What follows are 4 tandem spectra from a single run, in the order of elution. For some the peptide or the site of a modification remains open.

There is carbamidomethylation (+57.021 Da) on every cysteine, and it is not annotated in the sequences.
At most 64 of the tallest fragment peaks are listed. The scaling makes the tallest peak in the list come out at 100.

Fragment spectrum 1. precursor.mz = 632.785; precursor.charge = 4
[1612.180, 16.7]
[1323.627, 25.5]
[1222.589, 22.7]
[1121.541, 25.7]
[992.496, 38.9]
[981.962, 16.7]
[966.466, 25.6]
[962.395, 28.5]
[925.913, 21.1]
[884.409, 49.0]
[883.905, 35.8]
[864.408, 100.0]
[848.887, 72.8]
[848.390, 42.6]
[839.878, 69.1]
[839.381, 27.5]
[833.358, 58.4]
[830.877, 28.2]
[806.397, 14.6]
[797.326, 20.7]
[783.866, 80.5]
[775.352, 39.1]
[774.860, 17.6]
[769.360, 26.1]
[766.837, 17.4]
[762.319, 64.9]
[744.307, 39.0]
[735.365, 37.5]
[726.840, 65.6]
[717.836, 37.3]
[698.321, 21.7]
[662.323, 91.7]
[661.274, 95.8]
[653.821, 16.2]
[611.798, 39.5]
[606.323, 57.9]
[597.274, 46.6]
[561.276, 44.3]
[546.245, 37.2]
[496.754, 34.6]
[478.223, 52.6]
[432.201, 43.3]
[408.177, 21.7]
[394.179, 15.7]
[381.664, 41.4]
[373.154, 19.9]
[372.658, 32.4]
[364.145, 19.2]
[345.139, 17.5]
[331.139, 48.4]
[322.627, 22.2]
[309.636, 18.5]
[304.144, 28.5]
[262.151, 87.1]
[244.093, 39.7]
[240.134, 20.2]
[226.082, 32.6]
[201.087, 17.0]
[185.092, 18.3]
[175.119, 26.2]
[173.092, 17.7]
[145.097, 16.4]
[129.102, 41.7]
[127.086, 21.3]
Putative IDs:
#1 RM[+15.9949]QNDTAENETTEKEEKSESR | 99%
Modified residues: oxidation on M2
Monoisotopic mass: 2527.1093 Da
Share of listed intensity explained: 87%
Bond coverage: 18 of 20
Peak identities:
145.10 int. TA-28
173.09 int. TA
175.12 y1
201.09 int. AE
226.08 int. EN-18
244.09 int. EN
262.15 y2
304.14 b2
322.63 b5-17^2
331.14 b5^2
345.14 int. NET
372.66 b6-18^2
373.15 b6-17^2
381.66 b6^2
408.18 b7-18^2
432.20 b3
478.22 y4
496.75 y8^2
546.25 b4
561.28 y9^2
597.27 b5-64
606.32 y5
611.80 y10^2
661.27 b5
662.32 y11^2
698.32 b6-64
717.84 y12-18^2
726.84 y12^2
735.37 y6
744.31 b6-18
762.32 b6
769.36 b7-64
774.86 y13-18^2
775.35 y13-17^2
783.87 y13^2
833.36 b7
839.38 y14-18^2
839.88 y14-17^2
848.39 y14^2
848.89 y14^2 iso1
864.41 y7
883.91 y15^2
884.41 y15^2 iso1
925.91 y16-17^2
962.40 b8
992.50 y8
1121.54 y9
1222.59 y10
1323.63 y11

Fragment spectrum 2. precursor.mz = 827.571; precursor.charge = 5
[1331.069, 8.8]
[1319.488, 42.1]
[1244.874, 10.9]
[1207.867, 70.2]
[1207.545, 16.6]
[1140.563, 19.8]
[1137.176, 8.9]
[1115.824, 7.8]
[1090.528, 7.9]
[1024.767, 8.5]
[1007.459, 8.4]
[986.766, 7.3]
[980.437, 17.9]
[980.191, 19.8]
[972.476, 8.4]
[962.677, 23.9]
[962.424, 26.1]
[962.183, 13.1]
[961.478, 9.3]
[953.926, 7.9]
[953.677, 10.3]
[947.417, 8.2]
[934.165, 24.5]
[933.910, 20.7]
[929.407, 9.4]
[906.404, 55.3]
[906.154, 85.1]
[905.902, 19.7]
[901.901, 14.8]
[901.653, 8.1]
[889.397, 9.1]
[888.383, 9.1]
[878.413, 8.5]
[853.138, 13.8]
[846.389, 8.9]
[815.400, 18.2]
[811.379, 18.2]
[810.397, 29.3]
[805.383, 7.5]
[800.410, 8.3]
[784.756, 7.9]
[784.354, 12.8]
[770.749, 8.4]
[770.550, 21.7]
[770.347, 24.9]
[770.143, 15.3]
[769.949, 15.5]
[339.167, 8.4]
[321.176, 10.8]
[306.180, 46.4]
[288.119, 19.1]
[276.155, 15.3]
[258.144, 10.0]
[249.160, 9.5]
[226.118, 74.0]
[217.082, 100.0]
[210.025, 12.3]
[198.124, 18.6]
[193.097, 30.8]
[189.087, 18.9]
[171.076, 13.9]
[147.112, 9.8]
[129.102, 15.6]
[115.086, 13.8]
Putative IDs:
#1 TDAPQPDVKEEEEEKEEEKDKGDEEEEGEEKLEEK as its M+1 isotope | 60%
#2 another sequence or form | 40%
Peak identities:
129.10 y1-18
147.11 y1
189.09 a2
217.08 b2
258.14 y2-18
276.16 y2
288.12 b3
769.95 y32^5
770.14 y32^5 iso1
770.35 y32^5 iso2
770.55 y32^5 iso3
889.40 y15^2
961.48 y8
1090.53 y9
1207.55 y30^3

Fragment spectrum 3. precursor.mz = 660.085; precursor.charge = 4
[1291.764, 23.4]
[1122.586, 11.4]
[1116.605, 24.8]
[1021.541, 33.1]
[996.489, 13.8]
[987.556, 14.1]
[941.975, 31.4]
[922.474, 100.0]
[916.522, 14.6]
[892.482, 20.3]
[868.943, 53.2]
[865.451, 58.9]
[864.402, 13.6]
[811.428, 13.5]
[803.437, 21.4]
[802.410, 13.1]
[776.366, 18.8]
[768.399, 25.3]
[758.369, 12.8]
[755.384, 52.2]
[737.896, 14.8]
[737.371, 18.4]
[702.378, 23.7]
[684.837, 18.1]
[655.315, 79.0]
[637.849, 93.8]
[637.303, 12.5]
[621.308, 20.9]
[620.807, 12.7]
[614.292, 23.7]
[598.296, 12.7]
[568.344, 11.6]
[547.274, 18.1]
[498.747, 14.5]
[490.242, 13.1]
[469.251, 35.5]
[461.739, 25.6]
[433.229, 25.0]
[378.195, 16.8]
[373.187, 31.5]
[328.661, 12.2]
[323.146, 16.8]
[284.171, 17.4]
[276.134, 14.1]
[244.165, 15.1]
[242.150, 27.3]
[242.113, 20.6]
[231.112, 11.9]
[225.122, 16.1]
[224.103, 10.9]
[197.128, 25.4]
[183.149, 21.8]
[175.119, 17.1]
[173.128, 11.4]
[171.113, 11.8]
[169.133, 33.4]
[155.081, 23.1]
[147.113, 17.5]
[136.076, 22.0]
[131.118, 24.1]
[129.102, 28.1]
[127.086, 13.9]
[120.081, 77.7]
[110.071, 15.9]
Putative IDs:
#1 [+42.0106]-YKGQHVPGSPFQFTVGPLGEGGAHK | 99%
Modified residues: acetylation on the N-terminus
Monoisotopic mass: 2636.3136 Da
Share of listed intensity explained: 65%
Bond coverage: 16 of 24
Peak identities:
110.07 immonium H
120.08 immonium F
127.09 int. PG-28
129.10 y1-18
136.08 immonium Y
147.11 y1
155.08 int. PG
169.13 int. VP-28
171.11 int. LG
197.13 int. VP
224.10 int. PGS-18
242.11 int. PGS
276.13 int. FQ
284.17 y2
323.15 int. GQH
328.66 b5^2
373.19 b3-18
378.20 b6^2
433.23 y9^2
461.74 y10^2
469.25 y5
498.75 b9^2
547.27 b10^2
598.30 y6
614.29 int. PGSPFQ
620.81 b11^2
637.30 y7-18
655.32 y7
684.84 b12^2
737.37 b6-18
755.38 b6
758.37 b13^2
768.40 y8
865.45 y9
922.47 y10
941.98 y19^2
996.49 b9
1021.54 y11
1122.59 y12

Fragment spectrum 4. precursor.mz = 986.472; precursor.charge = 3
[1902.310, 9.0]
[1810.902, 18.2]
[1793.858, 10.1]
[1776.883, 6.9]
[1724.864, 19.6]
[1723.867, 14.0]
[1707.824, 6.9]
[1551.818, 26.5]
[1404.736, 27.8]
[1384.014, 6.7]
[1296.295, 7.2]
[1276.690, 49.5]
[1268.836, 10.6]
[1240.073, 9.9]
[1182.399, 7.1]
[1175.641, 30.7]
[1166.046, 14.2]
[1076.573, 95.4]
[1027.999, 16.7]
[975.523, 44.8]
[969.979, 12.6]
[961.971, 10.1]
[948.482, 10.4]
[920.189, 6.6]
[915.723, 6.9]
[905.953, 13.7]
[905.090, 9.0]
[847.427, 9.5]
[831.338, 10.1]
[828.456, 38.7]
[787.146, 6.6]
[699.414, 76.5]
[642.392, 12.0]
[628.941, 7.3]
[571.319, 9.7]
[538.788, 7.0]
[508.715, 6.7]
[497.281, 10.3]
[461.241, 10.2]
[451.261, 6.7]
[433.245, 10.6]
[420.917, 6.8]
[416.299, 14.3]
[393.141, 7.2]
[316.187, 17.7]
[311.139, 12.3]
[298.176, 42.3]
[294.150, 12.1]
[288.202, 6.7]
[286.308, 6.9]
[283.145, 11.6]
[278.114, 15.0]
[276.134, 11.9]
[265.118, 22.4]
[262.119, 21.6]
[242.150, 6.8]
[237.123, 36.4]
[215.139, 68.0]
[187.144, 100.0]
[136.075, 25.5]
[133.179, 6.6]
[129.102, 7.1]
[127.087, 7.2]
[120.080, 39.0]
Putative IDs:
#1 TLTYFNYDQSGDFQTVTFEGPEIRK as its M+1 isotope | 90%
Modified residues: none
Monoisotopic mass: 2955.3927 Da
Share of listed intensity explained: 79%
Bond coverage: 16 of 24
Peak identities:
120.08 immonium F
129.10 y1-18
136.08 immonium Y
187.14 a2
215.14 b2
237.12 int. TY-28
262.12 int. FN
265.12 int. TY
276.13 int. FQ
278.11 int. NY
283.15 int. YF-28
298.18 b3-18
311.14 int. YF
316.19 b3
393.14 int. NYD
416.30 y3
461.24 b4-18
538.79 y9^2
642.39 y5
699.41 y6
828.46 y7
905.95 y16^2
969.98 y17^2
975.52 y8
1076.57 y9
1166.05 y20^2
1175.64 y10
1276.69 y11
1404.74 y12
1551.82 y13
1723.87 y15
1724.86 y15 iso1
1793.86 y16-17
1810.90 y16

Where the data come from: The specimen is from Homo sapiens. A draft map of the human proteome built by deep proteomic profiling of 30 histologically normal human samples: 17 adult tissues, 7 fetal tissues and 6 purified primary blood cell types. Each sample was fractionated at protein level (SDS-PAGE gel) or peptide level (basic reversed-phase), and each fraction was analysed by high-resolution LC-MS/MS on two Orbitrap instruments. Proteolysis was carried out with trypsin. Fragmentation mode: HCD.